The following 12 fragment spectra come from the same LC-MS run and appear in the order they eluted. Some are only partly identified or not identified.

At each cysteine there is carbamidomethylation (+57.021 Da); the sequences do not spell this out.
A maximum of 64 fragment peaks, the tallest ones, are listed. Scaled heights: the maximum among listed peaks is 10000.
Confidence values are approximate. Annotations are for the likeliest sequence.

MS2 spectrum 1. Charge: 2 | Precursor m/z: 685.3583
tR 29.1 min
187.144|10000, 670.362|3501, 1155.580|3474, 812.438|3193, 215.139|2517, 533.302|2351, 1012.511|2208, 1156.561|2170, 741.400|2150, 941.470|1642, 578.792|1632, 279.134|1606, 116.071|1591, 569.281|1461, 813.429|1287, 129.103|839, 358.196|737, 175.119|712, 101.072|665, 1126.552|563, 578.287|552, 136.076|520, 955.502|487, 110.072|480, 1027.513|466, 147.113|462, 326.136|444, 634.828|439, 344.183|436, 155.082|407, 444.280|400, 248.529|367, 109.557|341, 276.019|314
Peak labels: H immonium (110.072), y1 (175.119), a2 (187.144), b2 (215.139), b3 (358.196), y5 (533.302), y11-H2O++ (569.281), y11++ (578.287), y12++ (634.828), y6 (670.362), y7 (741.400), y8 (812.438), y9 (941.470), y10 (1012.511), y11 (1155.580)
Ranking:
1. TIE(me)AEAAHGTVTR - probable
Calculated mass: 1368.6997 Da
Precursor error: +1.7 ppm

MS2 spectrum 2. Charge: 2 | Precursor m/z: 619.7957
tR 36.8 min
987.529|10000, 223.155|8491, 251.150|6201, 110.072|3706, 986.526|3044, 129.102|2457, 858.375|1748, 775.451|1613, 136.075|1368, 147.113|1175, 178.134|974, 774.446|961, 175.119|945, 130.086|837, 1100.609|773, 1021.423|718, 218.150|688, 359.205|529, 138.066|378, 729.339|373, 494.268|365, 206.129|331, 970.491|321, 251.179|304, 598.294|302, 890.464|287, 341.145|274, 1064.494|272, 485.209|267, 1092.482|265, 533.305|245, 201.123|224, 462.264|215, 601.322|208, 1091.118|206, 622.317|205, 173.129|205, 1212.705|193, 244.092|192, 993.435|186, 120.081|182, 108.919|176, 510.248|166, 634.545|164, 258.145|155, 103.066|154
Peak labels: y1-H2O (129.102), y1-NH3 (130.086), Y immonium (136.075), y1 (147.113), y2-NH3 (201.123), y2 (218.150), b4 (485.209), y4 (510.248), b5 (598.294), b6 (729.339), b7 (858.375), b8 (1021.423), b9 (1092.482)
Ranking:
1. (ac)-GRNDLMEYAK - outside chance

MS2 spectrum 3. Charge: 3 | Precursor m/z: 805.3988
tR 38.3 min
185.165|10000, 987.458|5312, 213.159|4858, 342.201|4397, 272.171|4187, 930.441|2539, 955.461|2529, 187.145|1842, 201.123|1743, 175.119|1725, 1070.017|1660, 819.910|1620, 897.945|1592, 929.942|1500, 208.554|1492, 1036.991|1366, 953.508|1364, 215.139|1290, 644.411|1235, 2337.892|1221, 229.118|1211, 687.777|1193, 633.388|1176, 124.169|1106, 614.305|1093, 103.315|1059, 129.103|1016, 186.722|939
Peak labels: y1 (175.119), a2 (185.165), VE-CO internal (201.123), b2 (213.159), VE internal (229.118), b3 (342.201), y6 (644.411), y17-CH4SO++ (897.945), y17++ (929.942), y17++ M+1 (930.441), y9 (953.508), y18-CH4SO++ (955.461), y18++ (987.458), y19++ (1036.991)
Ranking:
1. IVEVN(deam)GVCM(ox)EGKQHGDVVSAIR - probable
Calculated mass: 2413.1730 Da
Precursor error: +0.7 ppm

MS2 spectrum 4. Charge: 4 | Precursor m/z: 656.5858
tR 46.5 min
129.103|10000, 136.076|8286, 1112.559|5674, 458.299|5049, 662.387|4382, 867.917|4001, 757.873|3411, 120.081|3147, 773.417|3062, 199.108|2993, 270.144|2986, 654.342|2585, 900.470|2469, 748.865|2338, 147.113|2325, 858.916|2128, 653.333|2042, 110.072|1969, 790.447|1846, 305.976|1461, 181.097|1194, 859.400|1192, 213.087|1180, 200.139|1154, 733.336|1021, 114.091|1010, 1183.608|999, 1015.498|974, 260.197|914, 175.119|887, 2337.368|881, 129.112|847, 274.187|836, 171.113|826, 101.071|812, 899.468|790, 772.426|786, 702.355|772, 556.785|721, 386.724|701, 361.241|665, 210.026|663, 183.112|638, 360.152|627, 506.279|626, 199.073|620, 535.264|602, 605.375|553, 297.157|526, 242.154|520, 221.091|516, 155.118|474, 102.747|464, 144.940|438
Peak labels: Q immonium (101.071), H immonium (110.072), a1 (114.091), F immonium (120.081), y1-H2O (129.103), Y immonium (136.076), y1 (147.113), a2 (171.113), b2-H2O (181.097), b2 (199.108), YG internal (221.091), a3 (242.154), y2 (260.197), b3 (270.144), y3 (361.241), y7-H2O++ (386.724), y4 (458.299), y5 (605.375), y6 (662.387), b15-H2O++ (748.865), b15++ (757.873), y7-H2O (772.426), y7-NH3 (773.417), y7 (790.447), b17-H2O++ (858.916), b17-NH3++ (859.400), b17++ (867.917)
Ranking:
1. (ac)-VGAVDADKHHSLGGQYGVQGFPTIK - outside chance

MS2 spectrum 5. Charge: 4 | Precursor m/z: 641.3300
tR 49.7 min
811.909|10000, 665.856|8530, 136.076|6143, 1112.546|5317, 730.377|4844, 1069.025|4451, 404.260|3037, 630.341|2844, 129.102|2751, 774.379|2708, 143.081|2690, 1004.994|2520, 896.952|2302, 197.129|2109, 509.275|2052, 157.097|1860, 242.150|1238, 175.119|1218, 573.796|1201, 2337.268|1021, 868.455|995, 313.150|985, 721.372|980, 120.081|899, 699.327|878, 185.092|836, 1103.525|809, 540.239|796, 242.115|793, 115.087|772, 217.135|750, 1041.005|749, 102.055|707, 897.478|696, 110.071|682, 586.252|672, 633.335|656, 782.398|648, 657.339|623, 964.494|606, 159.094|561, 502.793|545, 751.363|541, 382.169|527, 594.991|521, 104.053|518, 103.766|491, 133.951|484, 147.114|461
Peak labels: E immonium (102.055), a2 (115.087), Y immonium (136.076), b2 (143.081), PS-CO internal (157.097), y1 (175.119), PS internal (185.092), VP internal (197.129), PSG internal (242.115), b3 (242.150), PSGA internal (313.150), y3 (404.260), y8++ (509.275), y9++ (573.796), y10++ (630.341), y5 (633.335), y11-NH3++ (657.339), y11++ (665.856), y12-H2O++ (721.372), y12++ (730.377), y21+++ (774.379), y13++ (811.909), y14++ (868.455), y15++ (896.952), y17++ (1004.994), y19++ (1069.025), b12 (1103.525), y20++ (1112.546)
Ranking:
1. AAVPSGAS(fo)TGIYEALELRDNDKTR - favoured
2. AAVPSGAST(fo)GIYEALELRDNDKTR - outside chance
Positional isomers that this scan does not fully resolve.

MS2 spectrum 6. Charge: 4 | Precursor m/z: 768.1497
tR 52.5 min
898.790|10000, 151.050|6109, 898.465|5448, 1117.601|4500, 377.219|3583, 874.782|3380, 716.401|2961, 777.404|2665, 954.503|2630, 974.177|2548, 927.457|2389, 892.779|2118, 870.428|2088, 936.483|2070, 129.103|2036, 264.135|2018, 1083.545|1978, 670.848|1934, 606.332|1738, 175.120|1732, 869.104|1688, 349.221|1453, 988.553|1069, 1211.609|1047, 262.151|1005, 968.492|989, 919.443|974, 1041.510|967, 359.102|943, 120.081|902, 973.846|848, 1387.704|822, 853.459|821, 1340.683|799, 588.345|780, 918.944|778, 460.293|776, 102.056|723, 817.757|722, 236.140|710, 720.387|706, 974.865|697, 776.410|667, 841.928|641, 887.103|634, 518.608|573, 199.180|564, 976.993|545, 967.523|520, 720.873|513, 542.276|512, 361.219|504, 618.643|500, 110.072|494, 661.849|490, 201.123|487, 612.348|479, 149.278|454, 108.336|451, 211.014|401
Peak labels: nothing assigned
Ranking: no peptide assigned

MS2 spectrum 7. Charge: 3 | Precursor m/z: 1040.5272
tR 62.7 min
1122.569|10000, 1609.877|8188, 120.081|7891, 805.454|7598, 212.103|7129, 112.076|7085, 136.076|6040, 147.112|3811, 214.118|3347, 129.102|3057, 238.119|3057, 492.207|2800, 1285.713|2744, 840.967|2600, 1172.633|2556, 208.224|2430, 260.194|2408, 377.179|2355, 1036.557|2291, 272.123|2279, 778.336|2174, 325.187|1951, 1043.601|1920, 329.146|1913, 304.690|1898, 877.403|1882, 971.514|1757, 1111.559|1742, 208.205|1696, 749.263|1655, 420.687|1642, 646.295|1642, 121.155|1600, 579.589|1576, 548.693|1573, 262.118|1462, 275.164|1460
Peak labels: F immonium (120.081), y1-H2O (129.102), Y immonium (136.076), y1 (147.112), PN internal (212.103), NV internal (214.118), y2 (260.194), GGF internal (262.118), VGD internal (272.123), PNI internal (325.187), b3 (377.179), b4 (492.207), b6-H2O (646.295), b7 (778.336), y14++ (805.454), y15++ (840.967), b8 (877.403), y18++ (971.514), y9 (1043.601), y10 (1172.633), y11 (1285.713), y14 (1609.877)
Ranking:
1. (fo)-YGKDATNVGDEGGFAPNILENKEGLELLK - outside chance

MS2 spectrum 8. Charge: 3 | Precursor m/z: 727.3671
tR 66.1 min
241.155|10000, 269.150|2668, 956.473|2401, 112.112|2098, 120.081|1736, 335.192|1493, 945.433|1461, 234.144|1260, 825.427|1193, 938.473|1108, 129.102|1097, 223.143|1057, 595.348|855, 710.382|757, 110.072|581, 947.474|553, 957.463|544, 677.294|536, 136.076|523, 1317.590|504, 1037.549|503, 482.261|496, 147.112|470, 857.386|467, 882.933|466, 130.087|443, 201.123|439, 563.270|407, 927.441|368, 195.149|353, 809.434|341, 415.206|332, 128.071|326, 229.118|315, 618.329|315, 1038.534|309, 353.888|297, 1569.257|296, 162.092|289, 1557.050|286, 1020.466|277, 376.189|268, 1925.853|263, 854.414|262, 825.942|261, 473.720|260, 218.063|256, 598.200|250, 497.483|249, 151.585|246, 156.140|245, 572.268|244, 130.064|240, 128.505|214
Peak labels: F immonium (120.081), a1 (128.071), y1-H2O (129.102), y1-NH3 (130.087), y1 (147.112), TV internal (201.123), VE internal (229.118), y2 (234.144), a2 (241.155), b2 (269.150), y3 (335.192), IFD internal (376.189), SRGN internal (415.206), y4 (482.261), b10-H2O++ (563.270), b10++ (572.268), y5 (595.348), y11++ (618.329), y7 (809.434), y15++ (825.427), y16++ (882.933), b8-H2O (927.441), y8 (938.473), b8 (945.433), y17-H2O++ (947.474), y17++ (956.473), y9 (1037.549)
Ranking:
1. (+26)-EIFDSRGNPTVEVDLFTSK - probable
Calculated mass: 2179.0797 Da
Precursor error: -0.1 ppm

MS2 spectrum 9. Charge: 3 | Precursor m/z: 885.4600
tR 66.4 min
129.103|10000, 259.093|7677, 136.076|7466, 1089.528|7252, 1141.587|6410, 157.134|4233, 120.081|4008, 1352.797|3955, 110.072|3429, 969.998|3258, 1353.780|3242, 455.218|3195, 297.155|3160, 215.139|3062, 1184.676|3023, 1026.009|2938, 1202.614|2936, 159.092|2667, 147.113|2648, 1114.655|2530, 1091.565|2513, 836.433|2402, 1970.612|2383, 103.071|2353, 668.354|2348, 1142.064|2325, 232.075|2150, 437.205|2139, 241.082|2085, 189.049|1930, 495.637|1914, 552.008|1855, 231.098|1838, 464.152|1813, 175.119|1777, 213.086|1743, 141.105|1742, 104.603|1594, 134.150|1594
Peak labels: F immonium (120.081), y1-H2O (129.103), Y immonium (136.076), y1 (147.113), W immonium (159.092), LT internal (215.139), a2 (231.098), b2-H2O (241.082), b2 (259.093), b4-H2O (455.218), y15++ (969.998), y16-NH3++ (1026.009), y8 (1089.528), b10 (1141.587), y9 (1202.614)
Ranking:
1. EELTLEGIKQFYINVEREEWK as its M+1 isotope - probable
Calculated mass: 2652.3435 Da

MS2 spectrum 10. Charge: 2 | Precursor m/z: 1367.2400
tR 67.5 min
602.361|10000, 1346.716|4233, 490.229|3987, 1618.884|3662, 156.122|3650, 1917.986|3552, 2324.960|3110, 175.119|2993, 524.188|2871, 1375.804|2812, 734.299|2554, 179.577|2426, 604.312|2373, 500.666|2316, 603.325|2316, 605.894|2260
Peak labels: y1 (175.119), b5 (490.229), y5 (602.361), y12 (1346.716), y18 (1917.986)
Ranking:
1. FGGIDILVNN(deam)ASAISLTNTLDTPTKR as its M+1 isotope - outside chance
2. FGGIDILVN(deam)NASAISLTNTLDTPTKR as its M+1 isotope - outside chance
3. FGGIDILVNNASAISLTNTLDTPTKR as its M+2 isotope - outside chance
The extra dalton could be deamidation or an isotope peak.

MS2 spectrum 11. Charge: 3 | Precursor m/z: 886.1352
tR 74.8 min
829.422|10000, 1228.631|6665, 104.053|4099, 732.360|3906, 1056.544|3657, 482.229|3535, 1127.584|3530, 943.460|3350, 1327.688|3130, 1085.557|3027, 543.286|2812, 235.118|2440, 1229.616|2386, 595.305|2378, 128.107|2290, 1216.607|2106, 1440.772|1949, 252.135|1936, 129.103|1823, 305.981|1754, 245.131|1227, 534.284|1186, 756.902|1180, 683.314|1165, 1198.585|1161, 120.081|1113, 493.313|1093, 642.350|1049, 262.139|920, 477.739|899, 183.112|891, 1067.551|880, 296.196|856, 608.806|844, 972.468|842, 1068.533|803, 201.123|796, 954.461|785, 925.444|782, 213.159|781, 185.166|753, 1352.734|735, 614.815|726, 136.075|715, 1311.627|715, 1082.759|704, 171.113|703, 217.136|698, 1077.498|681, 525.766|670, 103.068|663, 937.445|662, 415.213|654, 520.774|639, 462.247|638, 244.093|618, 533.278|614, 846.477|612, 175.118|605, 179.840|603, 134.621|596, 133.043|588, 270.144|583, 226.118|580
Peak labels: M immonium (104.053), a1 (128.107), y1-H2O (129.103), Y immonium (136.075), IG internal (171.113), SL-H2O internal (183.112), LV-CO internal (185.166), SL internal (201.123), LV internal (213.159), LM-CO internal (217.136), PH internal (235.118), NE internal (244.093), LM internal (245.131), b2-H2O (252.135), y2 (262.139), b2 (270.144), y7++ (415.213), LNPH internal (462.247), b8-H2O++ (477.739), y4 (482.229), b4-H2O (493.313), b9-H2O++ (534.284), b9++ (543.286), y5 (595.305), b10++ (608.806), y11++ (614.815), PHIGYD internal (683.314), y6 (732.360), b13-NH3++ (756.902), y7 (829.422), y8-H2O (925.444), y8 (943.460), b8-H2O (954.461), b8 (972.468), y9 (1056.544), b9-H2O (1067.551), b9-NH3 (1068.533), b9 (1085.557), y10 (1127.584), b10-H2O (1198.585), b10 (1216.607), y11 (1228.631), y12 (1327.688), y13 (1440.772)
Ranking:
1. (ac)-INKLMNESLMLVTALNPHIGYDK - uncertain

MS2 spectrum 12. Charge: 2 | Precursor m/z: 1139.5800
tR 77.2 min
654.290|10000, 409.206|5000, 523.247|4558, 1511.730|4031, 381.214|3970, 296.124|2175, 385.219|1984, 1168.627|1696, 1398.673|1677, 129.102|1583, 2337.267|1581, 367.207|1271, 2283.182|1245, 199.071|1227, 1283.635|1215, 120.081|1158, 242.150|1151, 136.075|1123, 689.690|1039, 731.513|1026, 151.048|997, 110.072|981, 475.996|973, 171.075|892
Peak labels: H immonium (110.072), y1-H2O (129.102), a2 (171.075), b2 (199.071), b3 (296.124), y3-H2O (367.207), a4 (381.214), y3 (385.219), b4 (409.206), b5 (523.247), b6 (654.290), y11 (1168.627), y12 (1283.635), y13 (1398.673)
Ranking:
1. (+26)-DGPLNMILDDGGDLTNLIHTK - uncertain

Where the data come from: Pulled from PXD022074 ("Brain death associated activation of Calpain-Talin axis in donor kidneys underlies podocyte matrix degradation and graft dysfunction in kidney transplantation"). Organism: Homo sapiens. Digestion was done with trypsin. Analysis was carried out on Q Exactive HF.